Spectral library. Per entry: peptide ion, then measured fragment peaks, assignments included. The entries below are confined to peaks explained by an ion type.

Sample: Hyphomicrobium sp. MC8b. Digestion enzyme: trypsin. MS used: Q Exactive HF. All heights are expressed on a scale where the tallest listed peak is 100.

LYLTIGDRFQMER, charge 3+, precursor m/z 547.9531
120.08	8 immonium F
136.08	100 immonium Y
158.09	6 y1-NH3+
175.12	38 y1+
187.14	26 int. LT-CO
197.13	5 int. LT-H2O
215.14	11 int. LT
249.16	53 a2+
277.15	18 b2+
360.19	2 int. YLT-H2O
378.20	2 int. YLT
425.21	5 y6-NH3++
433.72	18 y6++
435.20	3 y3+
519.74	9 y8++
563.27	2 y4+
567.77	3 y9-NH3++
576.29	9 y9++
626.81	19 y10++
661.34	2 b11-NH3++
674.35	7 y11-H2O++
683.35	30 y11++
710.33	6 y5+
764.88	8 y12++
765.38	8 y12++ iso1
849.40	4 y6-NH3+
1021.45	23 y8-NH3+
1134.53	7 y9-NH3+
1235.59	5 y10-NH3+
Estimated confidence: very high, 99%